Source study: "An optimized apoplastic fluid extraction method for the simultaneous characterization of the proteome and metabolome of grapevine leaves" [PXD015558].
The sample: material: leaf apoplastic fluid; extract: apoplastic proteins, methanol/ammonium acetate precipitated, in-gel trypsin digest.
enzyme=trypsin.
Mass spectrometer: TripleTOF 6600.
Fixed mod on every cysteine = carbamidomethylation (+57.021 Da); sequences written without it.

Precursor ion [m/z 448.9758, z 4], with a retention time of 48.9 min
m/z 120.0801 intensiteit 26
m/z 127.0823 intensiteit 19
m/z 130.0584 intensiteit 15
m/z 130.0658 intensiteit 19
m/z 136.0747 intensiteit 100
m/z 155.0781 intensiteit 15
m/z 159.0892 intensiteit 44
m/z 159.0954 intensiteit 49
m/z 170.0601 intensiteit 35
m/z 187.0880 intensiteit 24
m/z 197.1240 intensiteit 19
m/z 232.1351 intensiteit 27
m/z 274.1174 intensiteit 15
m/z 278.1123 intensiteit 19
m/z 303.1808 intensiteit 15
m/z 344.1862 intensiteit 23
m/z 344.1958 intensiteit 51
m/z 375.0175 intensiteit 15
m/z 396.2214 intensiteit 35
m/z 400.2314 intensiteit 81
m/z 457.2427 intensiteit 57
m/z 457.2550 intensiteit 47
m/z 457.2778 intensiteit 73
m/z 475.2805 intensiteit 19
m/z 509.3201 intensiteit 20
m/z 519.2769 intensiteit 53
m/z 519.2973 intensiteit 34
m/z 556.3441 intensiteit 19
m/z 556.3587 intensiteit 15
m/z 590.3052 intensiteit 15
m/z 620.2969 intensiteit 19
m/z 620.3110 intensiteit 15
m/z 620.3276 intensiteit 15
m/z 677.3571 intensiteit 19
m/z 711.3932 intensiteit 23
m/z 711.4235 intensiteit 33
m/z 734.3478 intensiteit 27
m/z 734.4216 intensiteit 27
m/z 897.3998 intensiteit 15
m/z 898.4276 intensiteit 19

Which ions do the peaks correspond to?
| m/z | ion |
|---|---|
| 232.1351 | y2 +GR |
| 303.1808 | y3 +A |
| 400.2314 | y4 +P |
| 457.2550 | y5 +G |
| 620.3110 | y6 +Y |
| 734.3478 | y7 +N |
| 897.3998 | y8 +Y |
| 155.0781 | b2 +GP |
| 396.2214 | b4 +LQ |
| 509.3201 | b5 +I |
| 127.0823 | a2 |
| 136.0747 | immonium Y |
| 159.0892 | immonium W |

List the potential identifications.
GPLQISWNYNYGPAGR
Certainty: almost certain, 99%
Lower-ranked matches: none in contention

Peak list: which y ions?
y2, y3, y4, y5, y6, y7 and y8.

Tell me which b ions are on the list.
b2, b4 and b5.